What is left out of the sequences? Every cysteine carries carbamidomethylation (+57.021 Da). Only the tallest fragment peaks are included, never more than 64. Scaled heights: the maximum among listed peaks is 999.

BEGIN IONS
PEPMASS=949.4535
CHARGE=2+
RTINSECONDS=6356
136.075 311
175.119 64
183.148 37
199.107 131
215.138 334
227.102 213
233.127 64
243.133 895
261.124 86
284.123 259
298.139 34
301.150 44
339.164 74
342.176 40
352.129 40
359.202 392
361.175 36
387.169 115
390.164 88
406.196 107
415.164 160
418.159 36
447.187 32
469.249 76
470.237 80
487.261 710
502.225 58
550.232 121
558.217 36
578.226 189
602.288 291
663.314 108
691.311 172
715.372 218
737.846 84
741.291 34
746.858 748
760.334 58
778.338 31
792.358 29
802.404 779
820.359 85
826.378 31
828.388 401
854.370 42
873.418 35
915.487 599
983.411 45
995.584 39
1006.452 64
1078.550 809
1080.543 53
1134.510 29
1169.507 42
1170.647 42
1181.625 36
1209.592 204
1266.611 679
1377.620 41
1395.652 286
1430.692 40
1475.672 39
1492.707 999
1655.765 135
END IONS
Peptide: IEYPEGMYLSIDQPSR
Estimated confidence: high
Formula: C84H128N20O28S
Error: -0.2 ppm
Cleavages seen: 13 of 15
Neutral mass: 1896.892 Da
Explained peaks: {"175.12": "y1", "359.20": "y3", "487.26": "y4", "602.29": "y5", "715.37": "y6", "802.40": "y7", "915.49": "y8", "1078.55": "y9", "1209.59": "y10", "1266.61": "y11", "1395.65": "y12", "1492.71": "y13", "746.86": "y13++", "1655.77": "y14", "828.39": "y14++", "243.13": "b2", "406.20": "b3", "820.36": "b7", "983.41": "b8", "342.18": "y3-NH3", "469.25": "y4-H2O", "470.24": "y4-NH3", "1475.67": "y13-NH3", "737.85": "y13-H2O++", "215.14": "a2", "792.36": "a7", "199.11": "PE-CO internal", "227.10": "PE internal", "233.13": "YP-CO internal", "261.12": "YP internal", "284.12": "PEG internal", "352.13": "GMY internal", "390.16": "EYP internal", "415.16": "PEGM internal", "447.19": "YPEG internal", "578.23": "PEGMY internal", "691.31": "PEGMYL internal", "136.08": "imm Y"}

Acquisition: The sample analysed here came from Bacillus atrophaeus ATCC 9372. Experimental condition: strain: ATCC 9372; material: spores; extract: SDS-PAGE single band, trypsin digest. Protein digestion was performed with trypsin. The peptides were measured on Q Exactive HF.